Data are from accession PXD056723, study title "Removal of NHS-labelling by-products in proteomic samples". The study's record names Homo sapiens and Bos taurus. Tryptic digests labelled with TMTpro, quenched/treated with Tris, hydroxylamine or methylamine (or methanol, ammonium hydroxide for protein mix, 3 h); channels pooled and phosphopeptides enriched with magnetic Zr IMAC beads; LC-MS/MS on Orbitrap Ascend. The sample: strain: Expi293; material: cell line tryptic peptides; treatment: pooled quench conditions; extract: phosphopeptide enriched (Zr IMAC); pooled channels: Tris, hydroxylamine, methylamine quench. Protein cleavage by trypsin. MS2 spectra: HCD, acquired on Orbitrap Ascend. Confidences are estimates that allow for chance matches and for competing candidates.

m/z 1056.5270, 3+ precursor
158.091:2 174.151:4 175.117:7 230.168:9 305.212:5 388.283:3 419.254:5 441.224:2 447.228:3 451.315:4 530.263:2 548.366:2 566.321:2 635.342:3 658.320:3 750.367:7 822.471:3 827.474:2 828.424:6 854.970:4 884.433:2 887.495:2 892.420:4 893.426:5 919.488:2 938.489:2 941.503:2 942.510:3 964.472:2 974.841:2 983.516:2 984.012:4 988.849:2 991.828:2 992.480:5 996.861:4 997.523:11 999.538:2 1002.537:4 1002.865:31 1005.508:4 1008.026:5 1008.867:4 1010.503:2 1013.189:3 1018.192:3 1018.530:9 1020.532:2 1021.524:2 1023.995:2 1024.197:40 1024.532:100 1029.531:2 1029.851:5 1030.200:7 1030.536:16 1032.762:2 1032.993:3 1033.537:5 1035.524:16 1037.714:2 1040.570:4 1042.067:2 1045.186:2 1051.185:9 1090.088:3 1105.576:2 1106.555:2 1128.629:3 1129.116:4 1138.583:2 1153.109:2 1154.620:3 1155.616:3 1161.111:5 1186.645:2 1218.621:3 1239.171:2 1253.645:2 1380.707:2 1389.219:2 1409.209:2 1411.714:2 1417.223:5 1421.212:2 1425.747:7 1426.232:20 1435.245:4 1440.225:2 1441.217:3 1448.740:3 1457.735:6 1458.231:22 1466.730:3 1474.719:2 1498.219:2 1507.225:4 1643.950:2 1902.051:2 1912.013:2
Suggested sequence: (tmtpro)-NFS(ph)DNQLQEGK(tmtpro)NVIGLQM(ox)GTNR (probable, 90%)
PTMs: a TMTpro tag on the N-terminus, phosphorylation on S3, a TMTpro tag on K11 and oxidation on M18
Formula: C118[13C]14H218N35[15N]4O46PS
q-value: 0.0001
Protein match: Transgelin-2 (TAGLN2, P37802)
Species: Homo sapiens
Residues the ladder does not order: S3-K11, N12-V13, G15-M18, G19-N21
Peak assignments: 158.091 is y1-NH3; 175.117 is y1; 305.212 is intact tag; 419.254 is b1; 447.228 is y4; 530.263 is y5-CH4SO; 566.321 is b2; 635.342 is b3-H3PO4; 658.320 is y6-CH4SO; 750.367 is b4-H3PO4; 828.424 is y8-CH4SO; 892.420 is y8; 941.503 is y9-CH4SO; 942.510 is y9-CH4SO iso1; 983.516 is b12-H3PO4++; 984.012 is b12-H3PO4++ iso1; 992.480 is b6-H3PO4; 1005.508 is y9; 1023.995 is b12-NH3++; 1040.570 is y10-CH4SO; 1138.583 is b14++; 1154.620 is y11-CH4SO; 1155.616 is y11-CH4SO iso1; 1218.621 is y11